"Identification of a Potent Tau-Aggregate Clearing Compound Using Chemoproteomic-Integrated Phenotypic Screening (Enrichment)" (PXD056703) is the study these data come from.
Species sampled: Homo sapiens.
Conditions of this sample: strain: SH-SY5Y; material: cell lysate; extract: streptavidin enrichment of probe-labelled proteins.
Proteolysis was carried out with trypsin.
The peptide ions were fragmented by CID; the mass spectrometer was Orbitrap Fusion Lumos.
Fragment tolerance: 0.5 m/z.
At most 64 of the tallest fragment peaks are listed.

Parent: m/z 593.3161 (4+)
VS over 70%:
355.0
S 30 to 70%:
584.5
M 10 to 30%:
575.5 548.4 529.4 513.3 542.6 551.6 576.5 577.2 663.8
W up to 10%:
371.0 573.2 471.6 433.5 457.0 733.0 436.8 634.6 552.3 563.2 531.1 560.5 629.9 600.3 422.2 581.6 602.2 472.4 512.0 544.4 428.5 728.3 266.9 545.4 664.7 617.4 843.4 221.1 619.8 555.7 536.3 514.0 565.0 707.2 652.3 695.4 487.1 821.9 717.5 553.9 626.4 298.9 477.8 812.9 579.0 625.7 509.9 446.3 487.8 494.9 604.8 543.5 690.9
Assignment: EK(+229.16)K(+229.16)EESHSNDQSPQIR (0.99)
Calculated monoisotopic mass: 2369.2341 Da | Precursor mass error: +0.5 ppm | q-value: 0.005 | Order not fixed by the main ion series: E1-H7, S8-N9, P13-R16
Peak identities: 513.3 = y4, 548.4 = b10^3, 600.3 = y5, 663.8 = b7^2, 728.3 = y6, 843.4 = y7